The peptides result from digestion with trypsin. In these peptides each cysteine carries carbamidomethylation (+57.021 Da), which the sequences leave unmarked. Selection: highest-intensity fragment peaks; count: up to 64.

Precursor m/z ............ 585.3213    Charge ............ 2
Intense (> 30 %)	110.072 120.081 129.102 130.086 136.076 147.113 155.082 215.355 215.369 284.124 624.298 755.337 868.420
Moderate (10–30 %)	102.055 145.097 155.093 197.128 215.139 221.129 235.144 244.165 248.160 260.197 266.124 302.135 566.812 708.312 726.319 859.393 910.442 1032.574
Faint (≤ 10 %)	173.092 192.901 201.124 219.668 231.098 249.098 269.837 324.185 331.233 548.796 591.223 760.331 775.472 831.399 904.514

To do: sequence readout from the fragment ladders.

The precursor's neutral mass is 1168.628 Da, given m/z 585.3213 and charge 2+.

y series, read from the C-terminus, beginning at water plus a proton (19.018):
y1 147.113: +128.095 = K
y2 260.197: +113.084 = L/I
y3 331.233: +71.036 = A
y(n) 775.472: +444.239 = an open gap
y(n) 904.514: +129.042 = E
y(n) 1032.574: +128.060 = Q
Step from the final y ion to the whole peptide (MH+): 137.06 = H

Reading the b ions from the N-terminus, with a proton (1.007) as the start:
b2 266.124: +265.117 = a gap (could be H + Q, in either order)
b(n) 726.319: +460.195 = an open gap
b(n) 910.442: +184.123 = a gap (could be A + L/I, in either order)
Step from the final b ion to the whole peptide (MH+ - H2O): 241.18 = a gap (could be K + L/I, in either order)

Across the two ladders, b 726.319 to the complement of y 775.472: 331.15 = an open gap
Across the two ladders, b 726.319 to the complement of y 331.233: 113.09 = L/I

Combined: HQE<331.15>LALK. These steps give only the mass of each gap. Any L could be I.

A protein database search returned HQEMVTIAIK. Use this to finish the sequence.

331.15 = MVT (calculated 331.157)
Total: 1168.627 Da calculated, 1168.628 Da from the precursor.

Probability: 0.99
Interpreted peaks:
  147.113 y(1)
  260.197 y(2)
  331.233 y(3)
  775.472 y(7)
  904.514 y(8)
  1032.574 y(9)
  266.124 b(2)
  726.319 b(6)
  910.442 b(8)
  129.102 y(1)-H2O
  130.086 y(1)-NH3
  249.098 b(2)-NH3
  708.312 b(6)-H2O
  102.055 immonium E
  110.072 immonium H